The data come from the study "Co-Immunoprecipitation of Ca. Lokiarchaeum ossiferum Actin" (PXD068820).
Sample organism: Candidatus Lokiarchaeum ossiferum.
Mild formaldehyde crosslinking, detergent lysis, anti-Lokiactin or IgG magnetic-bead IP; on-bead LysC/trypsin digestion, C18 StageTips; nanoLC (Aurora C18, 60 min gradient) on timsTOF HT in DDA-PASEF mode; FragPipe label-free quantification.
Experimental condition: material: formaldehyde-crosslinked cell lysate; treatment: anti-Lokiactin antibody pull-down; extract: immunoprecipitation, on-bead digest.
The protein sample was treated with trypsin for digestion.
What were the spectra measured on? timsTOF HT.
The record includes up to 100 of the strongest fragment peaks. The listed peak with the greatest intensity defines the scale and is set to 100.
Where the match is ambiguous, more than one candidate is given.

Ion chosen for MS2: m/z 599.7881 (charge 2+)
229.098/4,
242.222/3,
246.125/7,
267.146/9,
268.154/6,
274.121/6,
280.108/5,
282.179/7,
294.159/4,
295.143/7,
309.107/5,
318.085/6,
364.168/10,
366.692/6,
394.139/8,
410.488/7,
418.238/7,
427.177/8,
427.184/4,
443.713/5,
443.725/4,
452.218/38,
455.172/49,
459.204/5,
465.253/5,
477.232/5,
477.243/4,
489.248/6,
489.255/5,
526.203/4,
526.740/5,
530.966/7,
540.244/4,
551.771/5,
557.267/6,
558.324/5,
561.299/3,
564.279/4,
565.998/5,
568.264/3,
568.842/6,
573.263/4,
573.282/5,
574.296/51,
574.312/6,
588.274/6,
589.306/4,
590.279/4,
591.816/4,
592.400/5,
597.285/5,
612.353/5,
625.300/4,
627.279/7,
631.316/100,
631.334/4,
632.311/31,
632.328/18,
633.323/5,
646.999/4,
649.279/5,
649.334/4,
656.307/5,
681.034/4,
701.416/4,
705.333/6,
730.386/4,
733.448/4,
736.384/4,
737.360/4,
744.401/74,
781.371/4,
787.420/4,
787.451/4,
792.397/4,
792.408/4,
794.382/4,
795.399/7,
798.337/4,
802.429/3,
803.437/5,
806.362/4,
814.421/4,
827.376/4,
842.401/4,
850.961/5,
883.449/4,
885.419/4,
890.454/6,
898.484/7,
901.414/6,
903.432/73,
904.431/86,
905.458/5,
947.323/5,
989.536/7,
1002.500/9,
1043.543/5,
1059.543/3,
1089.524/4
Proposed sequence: FFC[Carbamidomethyl]LGPTNSR
Posterior probability: 0.99
Lower-ranked matches: n/a
PTMs: carbamidomethylation on C3
Elemental formula: C53H79N15O15S
Matched intensity: 42%
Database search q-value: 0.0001
Source protein: Phosphoenolpyruvate carboxykinase [GTP] (pckG, A0ABY6HWC6)
Residues: 139-148
Protein's organism: Candidatus Lokiarchaeum
Neutral mass: 1197.562 Da
Residues the ladder does not order: T7-R10
Assignments:
y(4)+: 477.24
y(5)+: 574.30
y(6)+: 631.32
y(7)+: 744.40
y(8)+: 904.43
b(2)+: 295.14
b(3)+: 455.17
b(4)+: 568.26
y(5)-NH3+: 557.27
y(8)-H2O++: 443.71
a(2)+: 267.15
a(3)+: 427.18
int C[Carbamidomethyl]L-CO: 246.13
int C[Carbamidomethyl]L: 274.12